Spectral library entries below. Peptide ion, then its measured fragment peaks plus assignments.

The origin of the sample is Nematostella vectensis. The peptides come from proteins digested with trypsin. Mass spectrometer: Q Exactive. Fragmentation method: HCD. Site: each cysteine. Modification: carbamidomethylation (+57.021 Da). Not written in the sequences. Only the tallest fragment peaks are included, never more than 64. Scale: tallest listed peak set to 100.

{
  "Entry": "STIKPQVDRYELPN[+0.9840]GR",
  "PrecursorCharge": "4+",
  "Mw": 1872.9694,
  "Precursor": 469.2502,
  "mz_values": [129.102, 130.086, 136.076, 143.081, 147.113, 161.092, 175.119, 178.086, 185.165, 187.144, 189.087, 197.128, 203.103, 213.160, 215.139, 217.082, 222.614, 223.108, 231.097, 232.140, 240.134, 242.186, 243.108, 243.134, 251.102, 272.123, 283.144, 347.168, 350.181, 384.194, 385.699, 442.242, 444.221, 447.751, 452.226, 455.261, 460.740, 482.244, 493.240, 499.263, 503.259, 506.761, 524.942, 542.282, 551.322, 552.771, 562.295, 565.308, 577.799, 610.305, 615.832, 616.328, 629.364, 659.342, 662.351, 680.361, 694.354, 699.350, 722.447, 722.862, 770.389, 793.445, 888.420, 1213.583],
  "intensity_values": [100, 13, 45, 38, 18, 16, 20, 9, 16, 32, 21, 8, 8, 8, 23, 9, 13, 96, 9, 72, 9, 8, 12, 10, 18, 14, 10, 8, 13, 8, 9, 8, 22, 35, 9, 10, 21, 18, 8, 10, 8, 11, 15, 16, 10, 12, 15, 11, 31, 11, 9, 10, 13, 9, 9, 28, 10, 20, 10, 96, 25, 11, 11, 14],
  "annotation": ["", "", "immonium Y", "", "", "a2", "y1", "", "", "", "b2", "", "", "", "", "", "y4++", "", "", "y2", "", "", "", "", "", "", "", "y3", "", "", "", "", "y4", "", "", "", "", "y12+++", "", "int QVDR", "y8++", "", "y13+++", "", "", "", "int RYEL", "", "", "y10++", "", "", "", "b11++", "", "", "", "", "", "y12++", "", "", "", ""]
}
Probability: 99%

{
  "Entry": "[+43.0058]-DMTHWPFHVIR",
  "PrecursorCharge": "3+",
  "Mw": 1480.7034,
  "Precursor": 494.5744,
  "mz_values": [104.053, 110.072, 120.081, 129.102, 130.065, 131.045, 132.081, 136.076, 147.113, 157.097, 159.040, 159.092, 159.113, 171.076, 175.119, 185.165, 186.088, 187.087, 187.144, 201.124, 213.160, 219.079, 239.114, 262.669, 269.140, 270.123, 286.149, 287.150, 288.203, 296.150, 297.135, 303.177, 324.145, 329.659, 333.190, 364.534, 370.156, 384.728, 387.272, 398.218, 420.224, 425.193, 441.898, 469.253, 472.708, 477.769, 480.243, 480.572, 486.235, 489.257, 524.330, 528.186, 546.297, 577.319, 596.821, 662.351, 671.397, 675.336, 714.263, 768.449, 775.434, 888.519, 891.471, 954.529],
  "intensity_values": [25, 100, 33, 17, 21, 11, 5, 13, 15, 11, 13, 62, 6, 11, 43, 61, 5, 5, 16, 10, 25, 11, 31, 21, 13, 13, 4, 12, 9, 16, 5, 23, 18, 5, 4, 14, 4, 17, 46, 5, 10, 11, 6, 34, 5, 11, 6, 5, 76, 43, 38, 10, 12, 4, 11, 20, 9, 54, 12, 60, 42, 9, 4, 21],
  "annotation": ["immonium M", "immonium H", "immonium F", "", "", "a1", "", "", "", "", "b1", "immonium W", "", "", "y1", "int VI-CO", "", "", "", "", "int VI", "", "int TH", "y4++", "", "", "", "", "y2", "int HW-CO", "", "", "int HW", "", "", "y8+++", "int MTH", "y6++", "y3", "y9+++", "", "int THW", "y10+++", "y7-NH3++", "", "y7++", "", "", "", "", "y4", "b4", "y8++", "", "y9++", "", "y5", "", "b5", "y6", "", "", "", "y7"]
}
Probability: 85%

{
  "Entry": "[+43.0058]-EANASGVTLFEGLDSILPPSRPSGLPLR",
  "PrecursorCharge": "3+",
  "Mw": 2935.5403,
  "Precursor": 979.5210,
  "mz_values": [203.121, 226.082, 231.116, 244.092, 257.124, 291.131, 297.119, 315.130, 330.140, 358.136, 360.158, 411.162, 412.145, 429.172, 442.193, 498.194, 516.203, 555.203, 555.278, 556.217, 567.364, 588.846, 645.387, 672.296, 739.443, 745.445, 755.329, 764.403, 802.955, 803.456, 814.330, 859.508, 865.520, 868.418, 888.013, 894.492, 936.565, 952.535, 995.528, 1026.070, 1082.604, 1088.555, 1101.603, 1133.134, 1159.657, 1182.668, 1209.558, 1211.181, 1245.683, 1254.701, 1256.174, 1268.113, 1290.214, 1291.196, 1307.650, 1310.683, 1347.238, 1347.713, 1353.214, 1368.615, 1382.757, 1383.733, 1409.718, 1527.783],
  "intensity_values": [13, 4, 13, 16, 8, 13, 4, 4, 4, 45, 16, 4, 6, 67, 8, 4, 11, 15, 11, 7, 4, 75, 11, 10, 4, 50, 7, 9, 7, 9, 7, 4, 11, 7, 35, 6, 7, 25, 9, 60, 36, 9, 6, 100, 8, 23, 4, 61, 4, 100, 27, 7, 19, 18, 4, 7, 11, 13, 4, 4, 18, 13, 4, 11],
  "annotation": ["", "b2-H2O", "", "b2", "int ANA", "", "", "", "a3", "b3", "", "b4-H2O", "b4-NH3", "b4", "", "b5-H2O", "b5", "", "", "", "", "y11++", "y12++", "b7", "y7", "y14++", "b8-H2O", "", "y15++", "y15++ 13C", "", "y16++", "", "b9-H2O", "y17++", "", "", "y18++", "", "y19++", "y20++", "", "", "y21++", "y11-NH3", "y22++", "", "y23++", "y24-H2O++", "y24++", "", "", "y25++", "", "", "", "y26++", "", "", "", "y27++", "", "", ""]
}
Probability: 90%